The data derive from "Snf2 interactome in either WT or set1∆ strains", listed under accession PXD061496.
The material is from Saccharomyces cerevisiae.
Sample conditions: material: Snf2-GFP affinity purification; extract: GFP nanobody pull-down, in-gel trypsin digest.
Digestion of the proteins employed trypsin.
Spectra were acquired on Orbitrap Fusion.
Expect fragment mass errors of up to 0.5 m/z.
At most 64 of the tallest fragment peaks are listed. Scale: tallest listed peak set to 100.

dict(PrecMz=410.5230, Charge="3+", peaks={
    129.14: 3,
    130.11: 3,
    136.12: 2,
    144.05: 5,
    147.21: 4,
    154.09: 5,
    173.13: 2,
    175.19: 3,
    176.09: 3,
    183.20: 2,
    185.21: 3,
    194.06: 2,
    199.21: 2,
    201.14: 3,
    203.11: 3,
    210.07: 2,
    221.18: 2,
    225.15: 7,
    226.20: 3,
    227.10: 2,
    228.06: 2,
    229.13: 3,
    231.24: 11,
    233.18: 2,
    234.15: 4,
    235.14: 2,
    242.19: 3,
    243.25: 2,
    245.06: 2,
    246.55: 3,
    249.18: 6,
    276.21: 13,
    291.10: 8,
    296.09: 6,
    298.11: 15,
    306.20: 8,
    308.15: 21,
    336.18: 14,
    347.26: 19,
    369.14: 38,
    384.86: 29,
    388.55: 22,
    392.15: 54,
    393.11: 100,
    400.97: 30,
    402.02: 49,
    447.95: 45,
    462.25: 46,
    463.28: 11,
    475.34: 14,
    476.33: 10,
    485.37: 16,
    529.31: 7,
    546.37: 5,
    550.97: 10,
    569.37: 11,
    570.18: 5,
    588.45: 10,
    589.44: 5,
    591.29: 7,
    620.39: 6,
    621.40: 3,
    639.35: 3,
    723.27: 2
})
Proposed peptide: D(cam)YRFEDATR
Estimated confidence: 0.65
Other contenders: (cam)-DYRFEDATR - 0.25
The fragments leave the site open.
Organism: Saccharomyces cerevisiae | Measured neutral mass: 1228.547 Da
Assignments (first sequence):
175.19,y1
276.21,y2
347.26,y3
462.25,y4
591.29,y5
447.95,y7²⁺
529.31,y8²⁺
336.18,b2
639.35,b4
384.86,b5²⁺
308.15,a2
136.12,Y immonium
463.28,y4 isotope